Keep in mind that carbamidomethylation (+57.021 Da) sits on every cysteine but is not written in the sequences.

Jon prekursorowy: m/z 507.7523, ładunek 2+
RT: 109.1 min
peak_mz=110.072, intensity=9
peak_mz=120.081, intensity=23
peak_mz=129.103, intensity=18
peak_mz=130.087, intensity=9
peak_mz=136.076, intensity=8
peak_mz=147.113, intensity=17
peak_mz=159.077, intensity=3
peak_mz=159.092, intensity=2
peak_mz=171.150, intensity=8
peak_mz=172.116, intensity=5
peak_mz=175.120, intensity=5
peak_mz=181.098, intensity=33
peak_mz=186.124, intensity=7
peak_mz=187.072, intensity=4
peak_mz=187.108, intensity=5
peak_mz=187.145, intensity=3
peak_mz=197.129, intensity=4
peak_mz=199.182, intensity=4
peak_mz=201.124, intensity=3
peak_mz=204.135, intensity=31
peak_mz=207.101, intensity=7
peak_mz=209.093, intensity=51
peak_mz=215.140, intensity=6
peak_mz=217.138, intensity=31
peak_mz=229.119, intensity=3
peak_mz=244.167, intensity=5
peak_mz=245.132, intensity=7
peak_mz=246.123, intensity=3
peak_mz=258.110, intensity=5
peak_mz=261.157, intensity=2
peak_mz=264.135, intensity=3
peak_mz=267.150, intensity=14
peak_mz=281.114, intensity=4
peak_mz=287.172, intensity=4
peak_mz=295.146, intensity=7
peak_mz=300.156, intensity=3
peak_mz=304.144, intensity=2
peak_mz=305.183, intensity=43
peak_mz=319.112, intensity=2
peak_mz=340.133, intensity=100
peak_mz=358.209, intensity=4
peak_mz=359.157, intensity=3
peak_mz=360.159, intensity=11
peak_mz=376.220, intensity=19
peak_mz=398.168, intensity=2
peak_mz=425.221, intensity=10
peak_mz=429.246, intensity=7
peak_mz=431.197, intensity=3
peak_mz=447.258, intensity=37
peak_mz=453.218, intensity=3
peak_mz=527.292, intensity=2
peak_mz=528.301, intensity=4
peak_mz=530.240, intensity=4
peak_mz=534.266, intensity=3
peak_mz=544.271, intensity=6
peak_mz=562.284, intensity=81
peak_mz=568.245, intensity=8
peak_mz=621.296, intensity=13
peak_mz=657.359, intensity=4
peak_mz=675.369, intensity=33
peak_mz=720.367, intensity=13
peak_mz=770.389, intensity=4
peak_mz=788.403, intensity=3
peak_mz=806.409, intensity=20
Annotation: [(147.113, "y1 +K"), (204.135, "y2 +G"), (305.183, "y3 +T"), (376.220, "y4 +A"), (447.258, "y5 +A"), (562.284, "y6 +D"), (675.369, "y7 +L"), (806.409, "y8 +M"), (209.093, "b2 +[Gln->pyro-Glu]-QP"), (340.133, "b3 +M"), (453.218, "b4 +L"), (568.245, "b5 +D"), (129.103, "y1-H2O"), (130.087, "y1-NH3"), (186.124, "y2-H2O"), (187.108, "y2-NH3"), (287.172, "y3-H2O"), (358.209, "y4-H2O"), (429.246, "y5-H2O"), (544.271, "y6-H2O"), (657.359, "y7-H2O"), (788.403, "y8-H2O"), (181.098, "a2"), (425.221, "a4"), (159.077, "int TG"), (187.072, "int DA"), (201.124, "int LD-CO"), (217.138, "int ML-CO"), (229.119, "int LD"), (245.132, "int ML"), (258.110, "int DAA"), (300.156, "int LDA"), (359.157, "int DAAT"), (360.159, "int MLD"), (431.197, "int MLDA")]
Rank 1: [Gln->pyro-Glu]-QPMLDAATGK [99%]
Modified residues: cyclisation to pyroglutamate on the N-terminus | Formula: C43H71N11O15S | Precursor mass error: +4.8 ppm | Protein match: Negative elongation factor E (NELFE, P18615) | Protein positions: 333-342 | Protein's organism: Homo sapiens

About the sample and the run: Species sampled: Homo sapiens. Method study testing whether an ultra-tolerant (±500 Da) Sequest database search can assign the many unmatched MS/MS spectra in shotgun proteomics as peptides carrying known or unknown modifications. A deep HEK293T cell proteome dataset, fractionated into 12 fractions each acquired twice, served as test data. Conditions of this sample: strain: HEK293T; material: cells; method: Q Exactive, data-dependent MS/MS. Digestion: trypsin. Fragmentation was carried out by HCD.